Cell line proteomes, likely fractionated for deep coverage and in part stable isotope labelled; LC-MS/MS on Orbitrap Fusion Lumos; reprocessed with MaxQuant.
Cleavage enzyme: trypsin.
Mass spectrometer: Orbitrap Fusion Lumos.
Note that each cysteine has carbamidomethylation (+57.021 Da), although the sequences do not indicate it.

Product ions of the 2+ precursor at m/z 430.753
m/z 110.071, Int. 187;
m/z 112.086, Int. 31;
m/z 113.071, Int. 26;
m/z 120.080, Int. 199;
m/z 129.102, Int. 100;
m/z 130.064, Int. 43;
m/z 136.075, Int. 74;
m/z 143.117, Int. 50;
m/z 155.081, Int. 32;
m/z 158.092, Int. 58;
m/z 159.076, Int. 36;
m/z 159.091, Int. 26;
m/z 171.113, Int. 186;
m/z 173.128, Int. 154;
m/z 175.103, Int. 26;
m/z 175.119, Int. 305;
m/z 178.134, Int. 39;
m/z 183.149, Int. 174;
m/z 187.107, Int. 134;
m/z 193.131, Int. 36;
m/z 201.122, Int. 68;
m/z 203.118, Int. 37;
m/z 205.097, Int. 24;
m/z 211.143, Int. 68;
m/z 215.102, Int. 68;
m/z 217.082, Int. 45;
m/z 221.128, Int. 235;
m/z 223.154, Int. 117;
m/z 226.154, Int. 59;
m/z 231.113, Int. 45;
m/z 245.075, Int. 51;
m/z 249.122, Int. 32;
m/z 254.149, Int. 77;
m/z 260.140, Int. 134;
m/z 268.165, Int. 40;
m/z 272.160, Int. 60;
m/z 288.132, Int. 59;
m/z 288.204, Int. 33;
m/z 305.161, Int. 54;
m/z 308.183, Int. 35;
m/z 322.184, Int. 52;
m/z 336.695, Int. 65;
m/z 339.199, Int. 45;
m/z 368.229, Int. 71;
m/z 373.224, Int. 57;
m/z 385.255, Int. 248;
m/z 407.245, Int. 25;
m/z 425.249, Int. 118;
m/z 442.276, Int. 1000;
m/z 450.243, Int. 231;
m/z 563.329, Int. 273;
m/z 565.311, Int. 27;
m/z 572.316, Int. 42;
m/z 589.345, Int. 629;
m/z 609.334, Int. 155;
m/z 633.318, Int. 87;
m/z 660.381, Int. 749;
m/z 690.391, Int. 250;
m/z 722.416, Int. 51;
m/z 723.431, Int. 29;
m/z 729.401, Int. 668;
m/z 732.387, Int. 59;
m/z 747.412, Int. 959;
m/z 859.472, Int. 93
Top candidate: LGTFGPLR
Confidence: 99%
Modifications: none
Elemental formula: C40H65N11O10
Calculated mass: 859.4916 Da
Explained intensity: 62%
Bonds covered: 7 of 7
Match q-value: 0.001
Order not fixed by the main ion series: none
Assignments:
m/z 110.071, Int. 187 = unknown;
m/z 112.086, Int. 31 = imm. R-NH3;
m/z 113.071, Int. 26 = unknown;
m/z 120.080, Int. 199 = imm. F;
m/z 129.102, Int. 100 = unknown;
m/z 130.064, Int. 43 = unknown;
m/z 136.075, Int. 74 = unknown;
m/z 143.117, Int. 50 = a2;
m/z 155.081, Int. 32 = internal GP;
m/z 158.092, Int. 58 = y1-NH3;
m/z 159.076, Int. 36 = internal GT;
m/z 159.091, Int. 26 = unknown;
m/z 171.113, Int. 186 = b2;
m/z 173.128, Int. 154 = unknown;
m/z 175.103, Int. 26 = unknown;
m/z 175.119, Int. 305 = y1;
m/z 178.134, Int. 39 = unknown;
m/z 183.149, Int. 174 = internal PL-CO;
m/z 187.107, Int. 134 = unknown;
m/z 193.131, Int. 36 = unknown;
m/z 201.122, Int. 68 = unknown;
m/z 203.118, Int. 37 = unknown;
m/z 205.097, Int. 24 = internal FG;
m/z 211.143, Int. 68 = internal PL;
m/z 215.102, Int. 68 = unknown;
m/z 217.082, Int. 45 = unknown;
m/z 221.128, Int. 235 = internal TF-CO;
m/z 223.154, Int. 117 = unknown;
m/z 226.154, Int. 59 = unknown;
m/z 231.113, Int. 45 = internal TF-H2O;
m/z 245.075, Int. 51 = unknown;
m/z 249.122, Int. 32 = internal TF;
m/z 254.149, Int. 77 = b3-H2O;
m/z 260.140, Int. 134 = unknown;
m/z 268.165, Int. 40 = internal GPL;
m/z 272.160, Int. 60 = b3;
m/z 288.132, Int. 59 = unknown;
m/z 288.204, Int. 33 = y2;
m/z 305.161, Int. 54 = unknown;
m/z 308.183, Int. 35 = unknown;
m/z 322.184, Int. 52 = unknown;
m/z 336.695, Int. 65 = y6-H2O++;
m/z 339.199, Int. 45 = unknown;
m/z 368.229, Int. 71 = y3-NH3;
m/z 373.224, Int. 57 = unknown;
m/z 385.255, Int. 248 = y3;
m/z 407.245, Int. 25 = unknown;
m/z 425.249, Int. 118 = y4-NH3;
m/z 442.276, Int. 1000 = y4;
m/z 450.243, Int. 231 = unknown;
m/z 563.329, Int. 273 = unknown;
m/z 565.311, Int. 27 = unknown;
m/z 572.316, Int. 42 = y5-NH3;
m/z 589.345, Int. 629 = y5;
m/z 609.334, Int. 155 = unknown;
m/z 633.318, Int. 87 = unknown;
m/z 660.381, Int. 749 = unknown;
m/z 690.391, Int. 250 = y6;
m/z 722.416, Int. 51 = unknown;
m/z 723.431, Int. 29 = unknown;
m/z 729.401, Int. 668 = y7-H2O;
m/z 732.387, Int. 59 = unknown;
m/z 747.412, Int. 959 = y7;
m/z 859.472, Int. 93 = unknown